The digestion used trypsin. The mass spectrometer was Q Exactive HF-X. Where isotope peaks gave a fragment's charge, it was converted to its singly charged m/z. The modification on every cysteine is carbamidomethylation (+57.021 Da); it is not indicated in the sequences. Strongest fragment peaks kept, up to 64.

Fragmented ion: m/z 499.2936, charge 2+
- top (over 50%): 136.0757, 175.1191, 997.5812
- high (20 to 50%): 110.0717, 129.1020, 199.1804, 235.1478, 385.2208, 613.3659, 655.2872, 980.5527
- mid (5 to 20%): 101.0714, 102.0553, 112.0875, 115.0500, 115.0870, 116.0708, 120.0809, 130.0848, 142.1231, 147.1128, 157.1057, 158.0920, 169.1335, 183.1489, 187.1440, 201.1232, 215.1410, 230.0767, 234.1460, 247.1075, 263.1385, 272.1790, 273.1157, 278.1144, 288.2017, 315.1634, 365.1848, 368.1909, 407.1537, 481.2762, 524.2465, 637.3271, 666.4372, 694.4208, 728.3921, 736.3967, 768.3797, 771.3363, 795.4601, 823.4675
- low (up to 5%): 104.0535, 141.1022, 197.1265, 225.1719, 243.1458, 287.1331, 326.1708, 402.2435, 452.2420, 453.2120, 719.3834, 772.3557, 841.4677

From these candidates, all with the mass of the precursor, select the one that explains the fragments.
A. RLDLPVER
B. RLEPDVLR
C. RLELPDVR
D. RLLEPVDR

RLDLPVER, labeled A. b and y ions matched in the spectrum: 7 for A, 5 for B, 4 for C and 4 for D.

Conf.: 99%
Annotated peaks: parent = 997.5812, y1 = 175.1191, y5 = 613.3659, b3 = 385.2208, y1-NH3 = 158.0920, immonium E = 102.0553, immonium R-NH3 = 112.0875, b7 = 823.4675, b3-NH3 = 368.1909, b6 = 694.4208, b4-NH3 = 481.2762, y6 = 728.3921, y7 = 841.4677, y2-NH3 = 287.1331